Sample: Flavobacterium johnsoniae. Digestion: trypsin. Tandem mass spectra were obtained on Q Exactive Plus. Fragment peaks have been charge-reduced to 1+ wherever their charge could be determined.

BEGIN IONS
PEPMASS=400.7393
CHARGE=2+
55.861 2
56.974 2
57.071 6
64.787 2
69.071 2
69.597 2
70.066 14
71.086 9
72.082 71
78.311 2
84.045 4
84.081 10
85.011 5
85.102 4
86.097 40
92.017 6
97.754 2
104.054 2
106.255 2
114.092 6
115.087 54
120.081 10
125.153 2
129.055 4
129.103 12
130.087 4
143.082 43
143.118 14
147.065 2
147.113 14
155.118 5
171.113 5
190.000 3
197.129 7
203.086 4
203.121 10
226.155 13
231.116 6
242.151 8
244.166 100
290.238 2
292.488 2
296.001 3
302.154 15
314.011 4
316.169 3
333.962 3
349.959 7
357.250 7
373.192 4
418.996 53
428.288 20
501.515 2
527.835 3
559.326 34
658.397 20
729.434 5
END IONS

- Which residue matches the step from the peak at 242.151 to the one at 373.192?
  A gap of 131.041 fits methionine (M), residue mass 131.040.

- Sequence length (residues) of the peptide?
  It has 8 residues.

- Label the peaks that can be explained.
  147.113 y1 | 244.166 y2 | 357.250 y3 | 428.288 y4 | 559.326 y5 | 658.397 y6 | 729.434 y7 | 143.082 b2 | 242.151 b3 | 373.192 b4 | 129.103 y1-18 | 130.087 y1-17 | 226.155 y2-18 | 115.087 a2 | 143.118 internal-AV-28 | 171.113 internal-AV | 203.086 internal-MA | 203.121 internal-VM-28 | 231.116 internal-VM | 302.154 internal-AVM | 316.169 internal-MAL | 70.066 imm P | 72.082 imm V | 84.081 imm K-17 | 86.097 imm L/I | 104.054 imm M

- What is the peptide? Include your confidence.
  AAVMALPK [0.99]

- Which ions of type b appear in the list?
  b2, b3 and b4.

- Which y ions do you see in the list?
  y1, y2, y3, y4, y5, y6 and y7.

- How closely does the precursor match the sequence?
  m/z calculated: 400.7386. Resulting error: +1.8 ppm.

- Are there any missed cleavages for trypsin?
  Zero.